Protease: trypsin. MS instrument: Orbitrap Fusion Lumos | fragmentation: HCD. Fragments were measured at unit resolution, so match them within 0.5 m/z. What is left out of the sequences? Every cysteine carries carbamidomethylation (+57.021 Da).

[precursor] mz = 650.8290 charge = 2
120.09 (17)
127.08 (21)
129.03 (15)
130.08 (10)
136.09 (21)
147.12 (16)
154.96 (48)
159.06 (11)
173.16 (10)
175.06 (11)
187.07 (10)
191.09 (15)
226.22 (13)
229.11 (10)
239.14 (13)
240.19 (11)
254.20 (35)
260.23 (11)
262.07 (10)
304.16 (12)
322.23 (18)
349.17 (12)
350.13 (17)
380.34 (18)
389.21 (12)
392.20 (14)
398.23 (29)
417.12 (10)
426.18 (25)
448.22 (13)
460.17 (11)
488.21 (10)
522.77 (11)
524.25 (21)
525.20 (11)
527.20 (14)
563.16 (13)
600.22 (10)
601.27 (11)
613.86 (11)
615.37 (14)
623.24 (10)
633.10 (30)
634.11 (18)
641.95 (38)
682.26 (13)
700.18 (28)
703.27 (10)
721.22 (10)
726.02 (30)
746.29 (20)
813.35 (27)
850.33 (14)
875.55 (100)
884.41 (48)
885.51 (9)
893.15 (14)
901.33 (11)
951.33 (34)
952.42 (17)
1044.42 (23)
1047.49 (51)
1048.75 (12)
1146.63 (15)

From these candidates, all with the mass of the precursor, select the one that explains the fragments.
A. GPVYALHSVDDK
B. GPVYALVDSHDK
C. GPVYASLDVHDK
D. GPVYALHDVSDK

Answer: D

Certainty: almost certain, 99%
Peak assignments: y9 = 1047.49, y8 = 884.41, b2 = 154.96, precursor-H2O^2+ = 641.95, b3 = 254.20, y6 = 700.18, y7 = 813.35, immonium Y = 136.09, a2 = 127.08, y9^2+ = 524.25, y1 = 147.12, y1-H2O = 129.03, y10 = 1146.63, y4 = 448.22, y5 = 563.16, y6-H2O = 682.26, y3 = 349.17, a4 = 389.21, b6 = 601.27, a5 = 460.17, b4 = 417.12, b5 = 488.21, y2 = 262.07, y8 M+1 = 885.51